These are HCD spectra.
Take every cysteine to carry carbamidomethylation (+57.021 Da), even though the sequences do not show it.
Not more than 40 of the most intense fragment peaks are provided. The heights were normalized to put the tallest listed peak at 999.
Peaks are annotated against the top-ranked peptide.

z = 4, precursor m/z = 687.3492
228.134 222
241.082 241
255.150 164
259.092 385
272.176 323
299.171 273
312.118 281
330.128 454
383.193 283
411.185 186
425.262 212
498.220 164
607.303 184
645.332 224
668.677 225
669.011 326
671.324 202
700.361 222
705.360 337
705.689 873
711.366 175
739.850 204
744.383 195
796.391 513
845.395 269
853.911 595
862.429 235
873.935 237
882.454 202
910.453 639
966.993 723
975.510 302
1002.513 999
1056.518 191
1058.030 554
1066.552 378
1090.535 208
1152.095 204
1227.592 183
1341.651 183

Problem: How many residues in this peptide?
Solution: 24 residues long.

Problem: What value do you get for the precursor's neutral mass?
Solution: It is 2745.368 Da, since (m/z − 1.00728) × 4 gives that value.

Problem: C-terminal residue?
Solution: R = arginine.

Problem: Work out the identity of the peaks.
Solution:
425.26 → y(3) +HLR
862.43 → y(7)
975.51 → y(8) +L
1090.54 → y(9) +D
1227.59 → y(10) +H
1341.65 → y(11) +N
671.32 → y(11)(2+)
739.85 → y(12)(2+) +H
796.39 → y(13)(2+) +L
853.91 → y(14)(2+) +D
910.45 → y(15)(2+) +I
607.30 → y(15)(3+)
966.99 → y(16)(2+) +L
1002.51 → y(17)(2+) +A
668.68 → y(17)(3+)
1066.55 → y(18)(2+) +Q
711.37 → y(18)(3+)
744.38 → y(19)(3+) +V
845.40 → y(7)-17
1058.03 → y(18)-17(2+)
498.22 → b(5)-18
228.13 → internal-VQ
241.08 → internal-EE-18
259.09 → internal-EE
299.17 → internal-AVQ
312.12 → internal-EEA-18
330.13 → internal-EEA
669.01 → y(17)(3+) M+1

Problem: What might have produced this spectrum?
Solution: SVEEAVQALIDLHNHDLGENHHLR, 0.99

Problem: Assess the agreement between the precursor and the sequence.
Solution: The m/z calculates to 687.3468, so the error is +3.4 ppm.

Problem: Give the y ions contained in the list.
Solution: y3, y7, y8, y9, y10, y11, y12, y13, y14, y15, y16, y17, y18 and y19.